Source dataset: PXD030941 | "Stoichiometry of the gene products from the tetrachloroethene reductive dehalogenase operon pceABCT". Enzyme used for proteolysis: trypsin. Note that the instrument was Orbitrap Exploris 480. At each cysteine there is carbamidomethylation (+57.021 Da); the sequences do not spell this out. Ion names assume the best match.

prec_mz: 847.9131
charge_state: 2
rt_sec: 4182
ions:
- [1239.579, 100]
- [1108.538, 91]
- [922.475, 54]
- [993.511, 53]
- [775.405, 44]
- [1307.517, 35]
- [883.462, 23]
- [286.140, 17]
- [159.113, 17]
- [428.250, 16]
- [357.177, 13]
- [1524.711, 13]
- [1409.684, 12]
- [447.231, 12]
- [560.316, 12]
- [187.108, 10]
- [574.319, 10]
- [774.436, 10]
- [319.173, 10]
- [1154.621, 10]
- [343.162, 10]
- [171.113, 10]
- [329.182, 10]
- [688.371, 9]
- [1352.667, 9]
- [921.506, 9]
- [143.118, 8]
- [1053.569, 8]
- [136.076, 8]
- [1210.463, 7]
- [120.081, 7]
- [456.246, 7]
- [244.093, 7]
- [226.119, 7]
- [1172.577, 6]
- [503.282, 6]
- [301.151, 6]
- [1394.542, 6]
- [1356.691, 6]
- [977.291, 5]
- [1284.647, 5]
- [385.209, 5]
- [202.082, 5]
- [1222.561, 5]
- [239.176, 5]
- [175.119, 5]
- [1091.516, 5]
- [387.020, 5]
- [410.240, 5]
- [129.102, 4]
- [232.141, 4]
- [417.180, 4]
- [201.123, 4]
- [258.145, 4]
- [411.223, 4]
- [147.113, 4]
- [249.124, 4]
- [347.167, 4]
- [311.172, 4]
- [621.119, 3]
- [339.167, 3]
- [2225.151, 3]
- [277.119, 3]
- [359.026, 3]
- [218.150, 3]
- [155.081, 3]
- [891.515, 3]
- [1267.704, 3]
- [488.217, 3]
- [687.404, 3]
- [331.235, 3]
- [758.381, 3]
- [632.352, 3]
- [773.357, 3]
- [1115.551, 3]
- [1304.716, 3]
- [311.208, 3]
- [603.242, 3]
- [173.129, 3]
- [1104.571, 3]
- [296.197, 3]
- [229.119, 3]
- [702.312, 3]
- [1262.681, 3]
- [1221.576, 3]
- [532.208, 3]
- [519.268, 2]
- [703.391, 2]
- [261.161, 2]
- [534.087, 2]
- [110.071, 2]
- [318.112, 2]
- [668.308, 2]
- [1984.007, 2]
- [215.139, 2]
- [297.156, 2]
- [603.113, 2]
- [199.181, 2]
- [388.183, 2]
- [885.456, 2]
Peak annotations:
175.119 → y1
232.141 → y2
319.173 → y3
447.231 → y4
560.316 → y5
688.371 → y6
775.405 → y7
922.475 → y8
993.511 → y9
1108.538 → y10
1239.579 → y11
1352.667 → y12
1409.684 → y13
1524.711 → y14
171.113 → b2
286.140 → b3
343.162 → b4
456.246 → b5
702.312 → b7
773.357 → b8
758.381 → y7-NH3
1091.516 → y10-NH3
1221.576 → y11-H2O
1222.561 → y11-NH3
143.118 → a2
258.145 → a3
428.250 → a5
244.093 → int ADG
311.172 → int SQL-H2O
318.112 → int MDA
329.182 → int SQL
357.177 → int ADGL
417.180 → int DGLM
120.081 → imm F
Assignment: VADGLMDAFSQLQSGR
Match confidence: very high, 99%
PTMs: none
Monoisotopic mass: 1693.8094 Da